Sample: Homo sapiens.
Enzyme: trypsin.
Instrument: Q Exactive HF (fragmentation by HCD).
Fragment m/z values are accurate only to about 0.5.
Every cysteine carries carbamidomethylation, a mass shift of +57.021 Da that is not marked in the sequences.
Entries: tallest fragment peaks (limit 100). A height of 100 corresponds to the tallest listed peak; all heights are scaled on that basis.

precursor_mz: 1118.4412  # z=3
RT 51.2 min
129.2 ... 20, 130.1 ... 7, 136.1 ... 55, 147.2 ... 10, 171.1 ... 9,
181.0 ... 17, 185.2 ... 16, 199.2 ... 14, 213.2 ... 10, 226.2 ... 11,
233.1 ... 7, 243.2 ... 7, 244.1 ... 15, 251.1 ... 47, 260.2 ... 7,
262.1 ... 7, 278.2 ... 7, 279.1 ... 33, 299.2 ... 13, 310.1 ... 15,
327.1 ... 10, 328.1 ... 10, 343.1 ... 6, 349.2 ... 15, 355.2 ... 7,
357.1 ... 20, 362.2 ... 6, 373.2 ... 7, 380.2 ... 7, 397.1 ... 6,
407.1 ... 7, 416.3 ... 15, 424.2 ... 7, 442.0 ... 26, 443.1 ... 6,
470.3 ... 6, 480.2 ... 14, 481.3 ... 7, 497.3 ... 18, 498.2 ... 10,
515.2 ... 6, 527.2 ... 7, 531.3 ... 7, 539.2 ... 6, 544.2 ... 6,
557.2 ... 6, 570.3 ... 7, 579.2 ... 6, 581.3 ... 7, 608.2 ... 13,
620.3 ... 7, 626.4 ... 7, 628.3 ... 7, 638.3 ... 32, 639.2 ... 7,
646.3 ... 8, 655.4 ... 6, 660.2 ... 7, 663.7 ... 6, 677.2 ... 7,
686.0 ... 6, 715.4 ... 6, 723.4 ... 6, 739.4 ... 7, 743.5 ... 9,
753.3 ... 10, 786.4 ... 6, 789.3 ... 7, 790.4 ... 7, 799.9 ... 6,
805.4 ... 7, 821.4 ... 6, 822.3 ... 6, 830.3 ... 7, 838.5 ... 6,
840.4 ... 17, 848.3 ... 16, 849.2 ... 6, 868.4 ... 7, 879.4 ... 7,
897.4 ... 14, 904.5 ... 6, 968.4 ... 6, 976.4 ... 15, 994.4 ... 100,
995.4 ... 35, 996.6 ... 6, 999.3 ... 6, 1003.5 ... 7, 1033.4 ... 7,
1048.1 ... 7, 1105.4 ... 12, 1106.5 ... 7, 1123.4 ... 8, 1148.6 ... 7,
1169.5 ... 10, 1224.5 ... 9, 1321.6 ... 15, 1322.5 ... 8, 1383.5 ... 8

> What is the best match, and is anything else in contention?
  DYYYDTFKGDDYNEENPTEPGSDGTMSDK (confident, 99%)

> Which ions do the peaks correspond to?
mz,ion
147.2,y1 +K
262.1,y2 +D
349.2,y3 +S
480.2,y4 +M
581.3,y5 +T
638.3,y6 +G
753.3,y7 +D
840.4,y8 +S
897.4,y9 +G
994.4,y10 +P
1123.4,y11 +E
1224.5,y12 +T
1321.6,y13 +P
904.5,y17++
279.1,b2 +DY
442.0,b3 +Y
821.4,b6 +YDT
968.4,b7 +F
1383.5,b11
244.1,y2-H2O
620.3,y6-H2O
976.4,y10-H2O
1105.4,y11-H2O
424.2,b3-H2O
251.1,a2
136.1,imm(Y)
443.1,b3 isotope
639.2,y6 isotope
995.4,y10 isotope
1322.5,y13 isotope

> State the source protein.
Amyloid beta precursor like protein 2 (APLP2, Q06481), residues 272 to 300.

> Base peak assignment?
m/z 994.4 is y10: the last 10 residues (PGSDGTMSDK), charge 1+.

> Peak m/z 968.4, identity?
m/z 968.4 is labelled b7, which refers to the first 7 residues (DYYYDTF), charge 1+.